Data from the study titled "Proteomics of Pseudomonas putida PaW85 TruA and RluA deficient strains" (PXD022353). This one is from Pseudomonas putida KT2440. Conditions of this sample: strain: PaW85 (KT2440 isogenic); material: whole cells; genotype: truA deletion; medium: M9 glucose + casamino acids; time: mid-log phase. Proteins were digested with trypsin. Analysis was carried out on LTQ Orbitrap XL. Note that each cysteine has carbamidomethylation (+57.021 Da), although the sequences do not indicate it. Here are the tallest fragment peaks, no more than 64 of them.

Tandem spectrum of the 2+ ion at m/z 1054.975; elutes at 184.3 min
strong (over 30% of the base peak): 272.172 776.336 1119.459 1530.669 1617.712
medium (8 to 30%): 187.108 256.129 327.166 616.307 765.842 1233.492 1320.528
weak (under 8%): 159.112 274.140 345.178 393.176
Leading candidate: SVSAFSPISNPMDCPWGEK
How sure: confident, 99%
PTMs: only the fixed ones | Molecular formula: C92H137N23O30S2 | Theoretical neutral mass: 2107.9343 Da | Share of listed intensity explained: 89% | Cleavages seen: 10 of 18 | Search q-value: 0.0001 | Species: Pseudomonas putida | Precursor neutral mass: 2107.935 Da
Annotated peaks: a2 = 159.112, b2 = 187.108, b3-18 = 256.129, b3 = 274.140, b4-18 = 327.166, b4 = 345.178, SAFS internal = 393.176, y5 = 616.307, y13^2 = 765.842, y6 = 776.336, y9 = 1119.459, y10 = 1233.492, y11 = 1320.528, y13 = 1530.669, y14 = 1617.712